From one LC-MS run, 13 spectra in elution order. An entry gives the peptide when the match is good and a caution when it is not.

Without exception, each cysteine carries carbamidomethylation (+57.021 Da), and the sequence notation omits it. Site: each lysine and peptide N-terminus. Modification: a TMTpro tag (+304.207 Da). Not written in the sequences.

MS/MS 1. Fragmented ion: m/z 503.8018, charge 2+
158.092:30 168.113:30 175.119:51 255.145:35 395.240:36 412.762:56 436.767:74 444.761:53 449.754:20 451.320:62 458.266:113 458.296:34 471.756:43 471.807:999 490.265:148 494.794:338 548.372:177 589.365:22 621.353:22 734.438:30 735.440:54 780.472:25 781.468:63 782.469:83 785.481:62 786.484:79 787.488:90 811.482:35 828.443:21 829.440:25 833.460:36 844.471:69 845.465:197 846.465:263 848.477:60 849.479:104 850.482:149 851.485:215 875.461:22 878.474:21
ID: unidentified

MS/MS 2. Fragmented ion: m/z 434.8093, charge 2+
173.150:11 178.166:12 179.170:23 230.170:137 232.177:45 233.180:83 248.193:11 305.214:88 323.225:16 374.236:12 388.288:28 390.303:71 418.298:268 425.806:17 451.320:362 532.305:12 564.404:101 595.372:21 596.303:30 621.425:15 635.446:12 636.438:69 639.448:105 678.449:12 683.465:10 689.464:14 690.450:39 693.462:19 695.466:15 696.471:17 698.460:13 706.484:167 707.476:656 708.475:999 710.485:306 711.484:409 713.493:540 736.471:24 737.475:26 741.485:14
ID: none found

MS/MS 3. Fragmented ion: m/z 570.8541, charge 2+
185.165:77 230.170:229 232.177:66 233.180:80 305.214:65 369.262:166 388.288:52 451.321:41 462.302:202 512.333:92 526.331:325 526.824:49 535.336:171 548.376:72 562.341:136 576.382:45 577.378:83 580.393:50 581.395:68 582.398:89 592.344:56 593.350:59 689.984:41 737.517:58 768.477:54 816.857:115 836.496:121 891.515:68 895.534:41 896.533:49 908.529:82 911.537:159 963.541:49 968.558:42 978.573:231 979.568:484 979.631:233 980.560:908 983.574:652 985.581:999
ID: not identified

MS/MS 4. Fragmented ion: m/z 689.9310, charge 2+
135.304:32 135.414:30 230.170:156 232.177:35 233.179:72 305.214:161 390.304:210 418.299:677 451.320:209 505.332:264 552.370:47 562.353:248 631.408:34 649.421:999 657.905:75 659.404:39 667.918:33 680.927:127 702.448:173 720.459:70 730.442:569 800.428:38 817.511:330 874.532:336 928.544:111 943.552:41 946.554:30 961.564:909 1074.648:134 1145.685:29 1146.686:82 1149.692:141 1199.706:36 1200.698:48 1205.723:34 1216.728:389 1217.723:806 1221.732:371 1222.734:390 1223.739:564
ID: no reliable match

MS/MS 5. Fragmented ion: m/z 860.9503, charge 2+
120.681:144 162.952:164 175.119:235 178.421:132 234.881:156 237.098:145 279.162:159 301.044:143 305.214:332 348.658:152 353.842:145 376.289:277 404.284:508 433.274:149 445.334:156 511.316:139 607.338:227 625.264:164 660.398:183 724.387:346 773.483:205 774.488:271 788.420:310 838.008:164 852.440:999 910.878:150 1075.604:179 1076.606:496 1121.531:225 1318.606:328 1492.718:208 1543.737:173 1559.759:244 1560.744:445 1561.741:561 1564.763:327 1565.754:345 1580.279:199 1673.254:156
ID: no reliable match

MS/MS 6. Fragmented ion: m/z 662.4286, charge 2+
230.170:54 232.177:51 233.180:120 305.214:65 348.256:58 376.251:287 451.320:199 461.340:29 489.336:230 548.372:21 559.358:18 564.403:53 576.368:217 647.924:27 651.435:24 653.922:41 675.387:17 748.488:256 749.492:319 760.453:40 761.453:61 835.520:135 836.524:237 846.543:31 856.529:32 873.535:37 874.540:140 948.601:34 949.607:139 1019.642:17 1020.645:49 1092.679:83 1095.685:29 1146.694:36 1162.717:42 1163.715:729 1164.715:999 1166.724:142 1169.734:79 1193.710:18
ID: AISPSIK (strong)
Fragment annotation: 451.32 y1, 564.40 y2, 651.44 y3, 748.49 y4, 835.52 y5, 948.60 y6, 376.25 b1, 489.34 b2, 576.37 b3, 760.45 b5, 873.54 b6, 348.26 a1, 461.34 a2, 548.37 a3, 305.21 intact tag

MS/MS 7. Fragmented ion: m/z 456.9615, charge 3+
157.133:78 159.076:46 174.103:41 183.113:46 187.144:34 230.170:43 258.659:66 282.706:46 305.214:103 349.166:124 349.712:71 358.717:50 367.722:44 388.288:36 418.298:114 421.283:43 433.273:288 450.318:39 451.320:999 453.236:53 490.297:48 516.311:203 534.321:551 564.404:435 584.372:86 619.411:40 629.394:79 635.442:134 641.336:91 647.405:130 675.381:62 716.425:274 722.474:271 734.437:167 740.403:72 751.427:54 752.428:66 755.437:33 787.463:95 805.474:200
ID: QTLSALK (strong)
Fragment annotation: 451.32 y1, 564.40 y2, 282.71 y2^2+, 635.44 y3, 722.47 y4, 433.27 b1, 534.32 b2, 647.41 b3, 734.44 b4, 805.47 b5, 516.31 b2-H2O, 629.39 b3-H2O, 716.43 b4-H2O, 787.46 b5-H2O, 619.41 a3, 159.08 int SA, 305.21 intact tag

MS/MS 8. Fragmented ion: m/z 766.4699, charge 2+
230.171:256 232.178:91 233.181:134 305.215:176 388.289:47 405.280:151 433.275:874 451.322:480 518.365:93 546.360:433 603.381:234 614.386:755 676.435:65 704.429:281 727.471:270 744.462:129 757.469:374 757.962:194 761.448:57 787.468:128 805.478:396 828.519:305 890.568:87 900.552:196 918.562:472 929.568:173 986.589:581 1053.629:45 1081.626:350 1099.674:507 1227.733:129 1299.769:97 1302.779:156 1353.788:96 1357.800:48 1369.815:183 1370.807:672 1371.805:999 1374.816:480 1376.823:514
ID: QVATTIYK (moderate)
Fragment annotation: 451.32 y1, 614.39 y2, 727.47 y3, 828.52 y4, 929.57 y5, 1099.67 y7, 433.28 b1, 603.38 b3, 704.43 b4, 805.48 b5, 918.56 b6, 1081.63 b7, 787.47 b5-H2O, 900.55 b6-H2O, 405.28 a1, 676.44 a4, 890.57 a6, 1053.63 a7, 757.47 precursor-H2O^2+, 757.96 precursor-NH3^2+, 305.22 intact tag

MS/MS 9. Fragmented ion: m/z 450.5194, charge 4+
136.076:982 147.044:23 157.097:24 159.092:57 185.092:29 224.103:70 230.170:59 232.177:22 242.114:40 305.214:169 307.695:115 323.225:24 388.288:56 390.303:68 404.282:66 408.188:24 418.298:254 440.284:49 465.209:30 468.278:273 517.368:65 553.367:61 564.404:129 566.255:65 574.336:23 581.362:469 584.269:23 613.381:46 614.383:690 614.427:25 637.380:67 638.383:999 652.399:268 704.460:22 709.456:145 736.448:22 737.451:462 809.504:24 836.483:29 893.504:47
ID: YLAPSGPSGTLK (strong)
Fragment annotation: 564.40 y2, 809.50 y5, 574.34 y9^2+, 468.28 b1, 581.36 b2, 652.40 b3, 836.48 b5, 893.50 b6, 704.46 y4-H2O, 440.28 a1, 553.37 a2, 224.10 int PSG-H2O, 242.11 int PSG, 136.08 Y immonium, 305.21 intact tag

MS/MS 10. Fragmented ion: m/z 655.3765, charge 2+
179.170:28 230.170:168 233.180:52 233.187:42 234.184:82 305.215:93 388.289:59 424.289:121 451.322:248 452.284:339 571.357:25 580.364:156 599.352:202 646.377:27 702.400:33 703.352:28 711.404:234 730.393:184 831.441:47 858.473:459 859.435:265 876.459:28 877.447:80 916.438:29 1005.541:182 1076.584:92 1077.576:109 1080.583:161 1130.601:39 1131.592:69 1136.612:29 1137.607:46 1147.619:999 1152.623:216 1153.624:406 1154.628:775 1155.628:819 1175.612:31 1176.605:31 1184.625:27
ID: unknown

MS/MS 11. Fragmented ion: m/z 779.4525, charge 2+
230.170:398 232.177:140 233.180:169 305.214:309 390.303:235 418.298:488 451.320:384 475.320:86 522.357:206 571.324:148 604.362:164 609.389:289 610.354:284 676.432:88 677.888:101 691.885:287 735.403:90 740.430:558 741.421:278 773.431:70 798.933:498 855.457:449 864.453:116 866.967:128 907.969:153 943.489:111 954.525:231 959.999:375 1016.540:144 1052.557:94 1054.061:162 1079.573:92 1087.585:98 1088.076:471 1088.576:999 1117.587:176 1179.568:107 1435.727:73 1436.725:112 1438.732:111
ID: IAMDFPGAK (weak); or IADMFPGAK (very weak)
Fragment annotation (best match): 451.32 y1, 522.36 y2, 676.43 y4, 418.30 b1, 735.40 b4, 390.30 a1, 305.21 intact tag

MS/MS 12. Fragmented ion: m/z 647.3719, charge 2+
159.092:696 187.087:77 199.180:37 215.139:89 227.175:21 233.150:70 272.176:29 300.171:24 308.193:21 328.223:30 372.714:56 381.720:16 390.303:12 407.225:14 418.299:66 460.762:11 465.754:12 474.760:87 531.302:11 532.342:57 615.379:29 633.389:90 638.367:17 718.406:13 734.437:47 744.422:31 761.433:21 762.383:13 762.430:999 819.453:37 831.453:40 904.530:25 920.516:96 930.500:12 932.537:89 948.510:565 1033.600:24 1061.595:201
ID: none found

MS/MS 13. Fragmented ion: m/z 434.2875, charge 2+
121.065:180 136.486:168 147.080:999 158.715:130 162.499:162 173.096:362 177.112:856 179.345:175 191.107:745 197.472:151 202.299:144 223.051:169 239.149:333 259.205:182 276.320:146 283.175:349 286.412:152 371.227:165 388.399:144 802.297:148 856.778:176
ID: unknown

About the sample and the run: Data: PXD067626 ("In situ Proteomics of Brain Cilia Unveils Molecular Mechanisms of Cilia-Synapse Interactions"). Organism: Mus musculus. Proximity biotinylation with an Arl13b-TurboID knock-in mouse was used to map the proteome of primary cilia in brain and compare it with kidney cilia. Streptavidin-enriched biotinylated proteins from TurboID and control tissues were quantified by multiplexed TMTpro proteomics after high-pH fractionation. The protease used was trypsin. Fragmented by HCD.